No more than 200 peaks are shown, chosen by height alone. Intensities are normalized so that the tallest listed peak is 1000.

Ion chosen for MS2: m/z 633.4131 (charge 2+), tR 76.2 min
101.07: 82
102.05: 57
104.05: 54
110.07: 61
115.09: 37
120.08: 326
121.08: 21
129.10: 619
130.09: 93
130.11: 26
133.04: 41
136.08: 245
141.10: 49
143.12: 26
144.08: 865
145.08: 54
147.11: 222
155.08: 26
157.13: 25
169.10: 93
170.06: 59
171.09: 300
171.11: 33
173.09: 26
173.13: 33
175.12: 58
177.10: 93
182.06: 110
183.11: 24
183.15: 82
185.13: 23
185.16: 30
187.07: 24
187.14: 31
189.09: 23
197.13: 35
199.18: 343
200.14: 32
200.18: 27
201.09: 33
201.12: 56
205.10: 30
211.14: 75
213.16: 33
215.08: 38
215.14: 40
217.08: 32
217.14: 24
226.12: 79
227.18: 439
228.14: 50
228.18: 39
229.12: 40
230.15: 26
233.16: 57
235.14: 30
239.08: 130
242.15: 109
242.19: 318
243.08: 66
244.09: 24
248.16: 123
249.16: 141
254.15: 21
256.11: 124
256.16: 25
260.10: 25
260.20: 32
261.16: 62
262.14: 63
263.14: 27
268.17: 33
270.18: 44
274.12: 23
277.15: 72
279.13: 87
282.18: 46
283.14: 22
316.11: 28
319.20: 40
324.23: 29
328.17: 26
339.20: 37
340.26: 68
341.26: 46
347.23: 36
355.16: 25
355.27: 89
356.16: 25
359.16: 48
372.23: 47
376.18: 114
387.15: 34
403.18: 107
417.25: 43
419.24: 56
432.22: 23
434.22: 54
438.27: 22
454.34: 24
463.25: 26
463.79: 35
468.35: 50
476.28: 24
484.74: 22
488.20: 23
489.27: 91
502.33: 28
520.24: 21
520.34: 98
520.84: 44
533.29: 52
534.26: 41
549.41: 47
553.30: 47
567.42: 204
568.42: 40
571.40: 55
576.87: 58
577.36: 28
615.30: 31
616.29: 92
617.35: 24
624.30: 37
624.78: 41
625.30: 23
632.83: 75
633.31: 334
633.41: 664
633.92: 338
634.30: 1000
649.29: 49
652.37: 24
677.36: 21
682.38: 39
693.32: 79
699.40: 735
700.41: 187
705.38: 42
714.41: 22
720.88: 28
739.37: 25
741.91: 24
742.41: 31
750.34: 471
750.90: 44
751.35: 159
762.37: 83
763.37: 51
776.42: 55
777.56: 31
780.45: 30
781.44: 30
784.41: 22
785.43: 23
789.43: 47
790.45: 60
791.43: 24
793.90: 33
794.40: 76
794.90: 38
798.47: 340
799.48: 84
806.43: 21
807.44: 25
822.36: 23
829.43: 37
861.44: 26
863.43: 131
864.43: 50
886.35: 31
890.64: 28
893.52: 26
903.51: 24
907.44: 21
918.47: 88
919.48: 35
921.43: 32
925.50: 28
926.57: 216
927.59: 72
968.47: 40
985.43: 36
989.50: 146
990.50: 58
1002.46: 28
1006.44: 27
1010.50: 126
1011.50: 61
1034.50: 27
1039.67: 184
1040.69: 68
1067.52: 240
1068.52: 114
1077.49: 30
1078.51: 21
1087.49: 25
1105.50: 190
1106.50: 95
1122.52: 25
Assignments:
  147.11 y1 +K
  262.14 y2 +D
  376.18 y3 +N
  489.27 y4 +I
  699.40 y6 +PI
  798.47 y7 +V
  926.57 y8 +K
  463.79 y8 2+
  1039.67 y9 +L
  520.34 y9 2+
  576.87 y10 2+ +L
  227.18 b2 +IL
  340.26 b3 +L
  468.35 b4 +K
  567.42 b5 +V
  777.56 b7 +PI
  890.64 b8 +I
  129.10 y1-H2O
  130.09 y1-NH3
  359.16 y3-NH3
  682.38 y6-NH3
  780.45 y7-H2O
  781.44 y7-NH3
  549.41 b5-H2O
  324.23 b6-NH3 2+
  199.18 a2
  438.27 internal-PIIN
  454.34 internal-LLKV
  130.11 y1-H2O isotope
  200.18 a2 isotope
  228.18 b2 isotope
  520.84 y9 2+ isotope
  568.42 b5 isotope
  700.41 y6 isotope
  799.48 y7 isotope
Peptide call: ILLKVPIINDK (low); else LLLKVPIINDK (low)
Mass alone cannot separate the I and L versions.
Neutral mass: 1264.812 Da

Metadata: The proteins had been digested by trypsin. Fragmentation by HCD; spectra measured on Orbitrap Exploris 480.